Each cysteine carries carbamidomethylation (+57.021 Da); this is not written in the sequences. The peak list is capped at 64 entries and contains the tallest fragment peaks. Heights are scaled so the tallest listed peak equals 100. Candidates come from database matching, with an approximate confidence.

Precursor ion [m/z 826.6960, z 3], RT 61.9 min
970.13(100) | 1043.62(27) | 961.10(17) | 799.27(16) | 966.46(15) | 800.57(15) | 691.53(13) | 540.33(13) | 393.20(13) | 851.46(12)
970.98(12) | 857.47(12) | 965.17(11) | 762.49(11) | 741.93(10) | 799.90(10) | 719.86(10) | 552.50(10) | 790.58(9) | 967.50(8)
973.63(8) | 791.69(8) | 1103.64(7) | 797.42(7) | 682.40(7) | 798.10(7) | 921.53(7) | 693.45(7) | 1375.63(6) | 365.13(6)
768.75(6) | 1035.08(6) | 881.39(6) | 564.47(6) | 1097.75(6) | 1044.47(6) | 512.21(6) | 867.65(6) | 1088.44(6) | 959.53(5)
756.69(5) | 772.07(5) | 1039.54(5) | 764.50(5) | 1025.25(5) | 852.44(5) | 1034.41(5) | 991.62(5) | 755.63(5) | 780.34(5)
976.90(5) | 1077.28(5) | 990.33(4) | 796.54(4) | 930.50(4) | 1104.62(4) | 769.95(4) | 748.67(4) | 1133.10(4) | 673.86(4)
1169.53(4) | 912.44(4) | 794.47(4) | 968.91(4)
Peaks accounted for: 564.47: y4, 693.45: y5 +E, 764.50: y6 +A, 851.46: y7 +S, 966.46: y8 +D, 1103.64: y9 +H, 552.50: y9(2+), 691.53: y11(2+) +YD, 799.27: y13(2+) +TD, 921.53: y15(2+) +ED, 970.13: y16(2+) +P, 1043.62: y17(2+) +F, 741.93: y18(3+) +H, 393.20: b3 +[Formyl]-INH, 540.33: b4 +F, 881.39: b7 +PED, 1375.63: b11, 1039.54: b17(2+), 790.58: y13-H2O(2+), 961.10: y16-H2O(2+), 365.13: a3, 852.44: y7 iso1, 967.50: y8 iso1, 1104.62: y9 iso1
Call: [Formyl]-INHFPEDTDYDHDSAEYLLR, probability 0.85
Modified residues: formylation on the N-terminus; Chemical formula: C109H152N28O39; Precursor error: -4.4 ppm; Explained intensity: 56%; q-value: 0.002; Residues the ladder does not order: I1-N2, E6-D7, T8-D9, Y10-D11, L18-R20

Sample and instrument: The study covers Mus musculus and Rattus norvegicus. The sample: method: Orbitrap Elite, nanoLC-MS/MS, CID top-10, positive; genotype: wild type; treatment: affinity purification with anti-GluA1-4 antibody mix. Proteins were proteolysed with trypsin. The peptide ions were fragmented by CID. Expect fragment mass errors of up to 0.5 m/z.